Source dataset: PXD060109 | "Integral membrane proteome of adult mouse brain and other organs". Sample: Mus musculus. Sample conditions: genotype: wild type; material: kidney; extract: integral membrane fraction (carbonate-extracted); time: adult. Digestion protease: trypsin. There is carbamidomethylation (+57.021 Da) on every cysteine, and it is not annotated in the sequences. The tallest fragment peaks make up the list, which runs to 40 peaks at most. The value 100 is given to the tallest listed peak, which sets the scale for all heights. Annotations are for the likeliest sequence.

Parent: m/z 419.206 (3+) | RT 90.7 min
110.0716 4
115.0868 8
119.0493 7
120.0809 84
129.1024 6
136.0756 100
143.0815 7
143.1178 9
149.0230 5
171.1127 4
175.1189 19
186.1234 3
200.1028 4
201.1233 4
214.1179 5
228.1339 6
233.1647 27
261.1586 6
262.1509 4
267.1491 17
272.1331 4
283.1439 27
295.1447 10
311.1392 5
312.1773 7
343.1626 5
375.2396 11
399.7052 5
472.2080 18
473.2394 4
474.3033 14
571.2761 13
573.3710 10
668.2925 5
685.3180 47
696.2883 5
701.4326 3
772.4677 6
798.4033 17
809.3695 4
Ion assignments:
175.1189  y1 +R
312.1773  y2 +H
472.2080  y3 +C
571.2761  y4 +V
685.3180  y5 +N
343.1626  y5^2+
798.4033  y6 +I
399.7052  y6^2+
473.2394  y7^2+ +F
311.1392  b2 +YF
668.2925  y5-NH3
283.1439  a2
186.1234  internal NV-CO
214.1179  internal NV
228.1339  internal IN
233.1647  internal FI-CO
261.1586  internal FI
267.1491  internal FF-CO
295.1447  internal FF
110.0716  immonium H
120.0809  immonium F
136.0756  immonium Y
Hits:
#1 YFFINVCHR (secure)
Mods: only the fixed ones | Share of listed intensity explained: 79% | Bonds covered: 7 of 8 | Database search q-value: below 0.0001 | Protein match: Cation-independent mannose-6-phosphate receptor (Igf2r, Q07113) | Organism: Mus musculus | Observed mass: 1254.596 Da